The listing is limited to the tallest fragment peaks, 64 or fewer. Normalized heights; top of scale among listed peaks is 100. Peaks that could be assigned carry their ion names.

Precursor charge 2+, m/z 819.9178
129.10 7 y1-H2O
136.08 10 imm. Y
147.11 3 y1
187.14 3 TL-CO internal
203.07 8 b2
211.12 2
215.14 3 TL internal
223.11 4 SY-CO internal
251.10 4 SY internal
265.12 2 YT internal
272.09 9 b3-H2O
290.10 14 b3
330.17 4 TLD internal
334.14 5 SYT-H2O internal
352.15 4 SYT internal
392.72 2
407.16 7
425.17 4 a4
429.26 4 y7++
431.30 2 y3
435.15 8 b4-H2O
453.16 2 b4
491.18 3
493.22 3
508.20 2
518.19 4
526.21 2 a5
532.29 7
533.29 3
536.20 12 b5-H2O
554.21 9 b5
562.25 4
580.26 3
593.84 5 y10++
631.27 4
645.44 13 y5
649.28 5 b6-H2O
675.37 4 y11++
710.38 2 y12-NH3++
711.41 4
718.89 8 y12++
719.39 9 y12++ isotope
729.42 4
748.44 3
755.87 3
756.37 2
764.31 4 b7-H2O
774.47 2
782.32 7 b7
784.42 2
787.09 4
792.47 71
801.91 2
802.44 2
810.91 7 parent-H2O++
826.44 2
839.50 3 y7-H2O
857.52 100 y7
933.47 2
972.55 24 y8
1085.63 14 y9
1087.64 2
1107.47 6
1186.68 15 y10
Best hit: SDSYTLDPDTLRKK, 99%
PTMs: none
Elemental formula: C70H115N19O26
Theoretical neutral mass: 1637.8261 Da
Precursor mass error: -3.1 ppm
Intensity explained: 68%
Bond coverage: 9 of 13
Organism: Mus musculus
Precursor neutral mass: 1637.821 Da
Order not fixed by the main ion series: S1-D2, P8-D9, T10-L11, R12-K13

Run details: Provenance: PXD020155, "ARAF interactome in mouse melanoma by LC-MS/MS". Organism of origin: Mus musculus. Sample details: strain: NRAS-mutated mouse melanoma cells; material: cultured melanoma cells; medium: HAM F-12 with 10% fetal bovine serum; extract: anti-ARAF immunoprecipitation, on-bead tryptic digest. enzyme=trypsin. Precursors were fragmented using HCD; instrument: Q Exactive HF-X.